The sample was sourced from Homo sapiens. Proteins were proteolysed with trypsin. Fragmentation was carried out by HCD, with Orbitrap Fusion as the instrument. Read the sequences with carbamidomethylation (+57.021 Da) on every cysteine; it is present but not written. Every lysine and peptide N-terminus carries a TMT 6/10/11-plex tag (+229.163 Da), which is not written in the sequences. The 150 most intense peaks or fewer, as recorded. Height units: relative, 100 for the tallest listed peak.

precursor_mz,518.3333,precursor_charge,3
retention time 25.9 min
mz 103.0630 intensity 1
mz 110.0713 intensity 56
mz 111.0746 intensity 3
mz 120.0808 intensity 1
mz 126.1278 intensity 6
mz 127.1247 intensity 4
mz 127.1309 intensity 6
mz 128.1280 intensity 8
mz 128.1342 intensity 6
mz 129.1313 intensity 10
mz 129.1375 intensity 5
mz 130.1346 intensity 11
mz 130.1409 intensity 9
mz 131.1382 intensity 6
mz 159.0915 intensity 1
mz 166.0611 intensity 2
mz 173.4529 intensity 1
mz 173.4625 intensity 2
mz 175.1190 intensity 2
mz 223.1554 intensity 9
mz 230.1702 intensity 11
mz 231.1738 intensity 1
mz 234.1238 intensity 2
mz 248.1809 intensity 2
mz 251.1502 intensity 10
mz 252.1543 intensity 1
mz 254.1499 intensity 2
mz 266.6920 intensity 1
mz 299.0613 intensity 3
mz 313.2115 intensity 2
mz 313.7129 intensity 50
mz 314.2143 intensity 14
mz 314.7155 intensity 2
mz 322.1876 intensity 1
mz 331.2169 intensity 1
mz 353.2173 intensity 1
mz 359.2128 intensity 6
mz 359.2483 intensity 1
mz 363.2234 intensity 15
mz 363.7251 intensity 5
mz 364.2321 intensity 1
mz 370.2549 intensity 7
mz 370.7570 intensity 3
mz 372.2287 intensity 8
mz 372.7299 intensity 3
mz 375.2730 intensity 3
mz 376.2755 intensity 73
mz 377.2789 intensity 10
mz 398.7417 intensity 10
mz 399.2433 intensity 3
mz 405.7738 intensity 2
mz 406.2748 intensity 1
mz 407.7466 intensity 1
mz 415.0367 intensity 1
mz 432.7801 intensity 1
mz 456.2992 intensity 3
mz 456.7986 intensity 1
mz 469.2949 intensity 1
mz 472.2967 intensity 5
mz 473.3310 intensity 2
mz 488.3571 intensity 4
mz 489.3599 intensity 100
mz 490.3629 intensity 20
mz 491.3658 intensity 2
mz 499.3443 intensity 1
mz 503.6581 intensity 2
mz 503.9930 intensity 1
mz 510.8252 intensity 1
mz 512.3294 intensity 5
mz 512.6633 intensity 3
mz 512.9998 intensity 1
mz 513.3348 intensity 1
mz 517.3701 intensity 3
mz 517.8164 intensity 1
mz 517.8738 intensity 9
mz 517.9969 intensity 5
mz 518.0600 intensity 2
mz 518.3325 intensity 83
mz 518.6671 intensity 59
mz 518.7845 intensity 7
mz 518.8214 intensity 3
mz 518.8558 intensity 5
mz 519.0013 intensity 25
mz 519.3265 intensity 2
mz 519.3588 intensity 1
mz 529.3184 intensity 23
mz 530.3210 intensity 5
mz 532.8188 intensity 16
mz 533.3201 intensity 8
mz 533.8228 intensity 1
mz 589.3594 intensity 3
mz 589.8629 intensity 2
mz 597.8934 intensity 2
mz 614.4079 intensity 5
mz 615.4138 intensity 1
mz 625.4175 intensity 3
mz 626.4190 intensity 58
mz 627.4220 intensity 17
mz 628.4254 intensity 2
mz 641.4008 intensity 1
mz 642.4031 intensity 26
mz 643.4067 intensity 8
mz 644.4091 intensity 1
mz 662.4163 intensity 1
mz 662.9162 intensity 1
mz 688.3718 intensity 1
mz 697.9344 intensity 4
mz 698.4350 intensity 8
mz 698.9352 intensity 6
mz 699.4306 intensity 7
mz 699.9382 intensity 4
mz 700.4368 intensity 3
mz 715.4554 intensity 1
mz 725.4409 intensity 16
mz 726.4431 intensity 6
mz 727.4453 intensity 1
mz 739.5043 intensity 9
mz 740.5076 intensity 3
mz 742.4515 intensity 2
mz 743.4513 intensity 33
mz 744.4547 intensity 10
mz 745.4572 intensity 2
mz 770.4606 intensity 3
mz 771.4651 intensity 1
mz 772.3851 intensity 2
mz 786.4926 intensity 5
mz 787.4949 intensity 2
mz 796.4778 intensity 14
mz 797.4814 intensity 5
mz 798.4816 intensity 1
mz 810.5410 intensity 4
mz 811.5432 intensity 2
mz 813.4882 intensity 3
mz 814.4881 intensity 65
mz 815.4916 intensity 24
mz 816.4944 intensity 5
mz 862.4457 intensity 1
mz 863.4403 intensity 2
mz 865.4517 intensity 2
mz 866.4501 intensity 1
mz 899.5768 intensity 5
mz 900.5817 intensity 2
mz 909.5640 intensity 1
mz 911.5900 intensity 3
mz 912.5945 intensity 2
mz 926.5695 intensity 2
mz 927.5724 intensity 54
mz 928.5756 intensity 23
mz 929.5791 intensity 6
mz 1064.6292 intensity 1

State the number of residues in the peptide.
Length: 10 residues.

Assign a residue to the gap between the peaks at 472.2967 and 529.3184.
The interval measures 57.0217 and matches glycine (G), residue mass 57.0215.

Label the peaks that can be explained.
- 110.0713: Imm-H
- 111.0746: Imm-H M+1
- 126.1278: reporter
- 127.1247: reporter
- 127.1309: reporter
- 128.1280: reporter
- 128.1342: reporter
- 129.1313: reporter
- 129.1375: reporter
- 130.1346: reporter
- 130.1409: reporter
- 131.1382: reporter
- 223.1554: int LH-CO
- 230.1702: intact tag
- 231.1738: intact tag M+1
- 251.1502: int LH
- 252.1543: int LH M+1
- 313.7129: y3^2
- 314.2143: y3^2 M+1
- 314.7155: y3^2 M+2
- 322.1876: int ALH
- 331.2169: a1
- 359.2128: b1
- 359.2483: y1-NH3
- 364.2321: int LHI
- 370.2549: y4^2
- 370.7570: y4^2 M+1
- 376.2755: y1
- 377.2789: y1 M+1
- 405.7738: y5^2
- 406.2748: y5^2 M+1
- 456.2992: y6^2
- 456.7986: y6^2 M+1
- 472.2967: b2
- 489.3599: y2
- 490.3629: y2 M+1
- 491.3658: y2 M+2
- 512.3294: parent-H2O^3
- 512.6633: parent-H2O^3 M+1
- 512.9998: parent-H2O^3 M+2
- 513.3348: parent-H2O^3 M+3
- 518.3325: parent^3
- 518.6671: parent^3 M+1
- 529.3184: b3
- 530.3210: b3 M+1
- 532.8188: b8^2
- 533.3201: b8^2 M+1
- 533.8228: b8^2 M+2
- 589.3594: b9^2
- 589.8629: b9^2 M+1
- 597.8934: y9^2
- 614.4079: a4
- 615.4138: a4 M+1
- 626.4190: y3
- 627.4220: y3 M+1
- 628.4254: y3 M+2
- 642.4031: b4
- 643.4067: b4 M+1
- 644.4091: b4 M+2
- 715.4554: a5
- 725.4409: b5-H2O
- 726.4431: b5-H2O M+1
- 727.4453: b5-H2O M+2
- 739.5043: y4
- 740.5076: y4 M+1
- 743.4513: b5
- 744.4547: b5 M+1
- 745.4572: b5 M+2
- 786.4926: a6
- 787.4949: a6 M+1
- 796.4778: b6-H2O
- 797.4814: b6-H2O M+1
- 798.4816: b6-H2O M+2
- 810.5410: y5
- 811.5432: y5 M+1
- 814.4881: b6
- 815.4916: b6 M+1
- 816.4944: b6 M+2
- 899.5768: a7
- 900.5817: a7 M+1
- 909.5640: b7-H2O
- 911.5900: y6
- 912.5945: y6 M+1
- 927.5724: b7
- 928.5756: b7 M+1
- 929.5791: b7 M+2
- 1064.6292: b8

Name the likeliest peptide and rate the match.
ELGITALHIK
P(correct): 0.99
Could also be: -